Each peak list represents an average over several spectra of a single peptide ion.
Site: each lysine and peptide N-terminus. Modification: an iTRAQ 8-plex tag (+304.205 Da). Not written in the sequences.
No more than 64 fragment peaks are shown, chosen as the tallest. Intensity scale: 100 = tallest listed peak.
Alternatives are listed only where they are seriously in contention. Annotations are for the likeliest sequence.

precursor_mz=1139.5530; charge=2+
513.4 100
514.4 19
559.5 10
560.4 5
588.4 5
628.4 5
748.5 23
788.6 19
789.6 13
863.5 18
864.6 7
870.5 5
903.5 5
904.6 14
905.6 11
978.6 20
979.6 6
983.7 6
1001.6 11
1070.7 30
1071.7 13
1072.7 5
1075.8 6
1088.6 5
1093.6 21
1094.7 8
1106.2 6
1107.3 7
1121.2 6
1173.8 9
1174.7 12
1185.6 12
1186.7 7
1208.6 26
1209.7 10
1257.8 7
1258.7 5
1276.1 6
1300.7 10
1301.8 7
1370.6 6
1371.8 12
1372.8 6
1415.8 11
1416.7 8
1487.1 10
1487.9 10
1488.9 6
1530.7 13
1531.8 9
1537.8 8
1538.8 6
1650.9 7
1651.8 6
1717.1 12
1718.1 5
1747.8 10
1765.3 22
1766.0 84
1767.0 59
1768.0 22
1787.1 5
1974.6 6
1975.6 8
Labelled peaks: 513.4 [y4] | 628.4 [y5 +D] | 870.5 [y7 +EI] | 983.7 [y8 +L] | 1070.7 [y9 +S] | 1185.6 [y10 +D] | 1300.7 [y11 +D] | 1415.8 [y12 +D] | 1530.7 [y13 +D] | 748.5 [b5] | 863.5 [b6 +D] | 978.6 [b7 +D] | 1093.6 [b8 +D] | 1208.6 [b9 +D] | 1537.8 [b12 +SLE] | 1650.9 [b13 +I] | 1766.0 [b14 +D] | 1747.8 [b14-H2O] | 514.4 [y4 isotope] | 864.6 [b6 isotope] | 979.6 [b7 isotope] | 1071.7 [y9 isotope] | 1094.7 [b8 isotope] | 1186.7 [y10 isotope] | 1209.7 [b9 isotope] | 1301.8 [y11 isotope] | 1416.7 [y12 isotope] | 1531.8 [y13 isotope] | 1538.8 [b12 isotope] | 1651.8 [b13 isotope] | 1767.0 [b14 isotope]
Rank 1: GSLADDDDDSLEIDPQLR
Reliability: 99%
Could also be: n/a
Intensity explained: 66%

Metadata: Sample organism: Arabidopsis thaliana. Peptide fragmentation: CID. The fragment scans are low resolution (about ±0.5 m/z).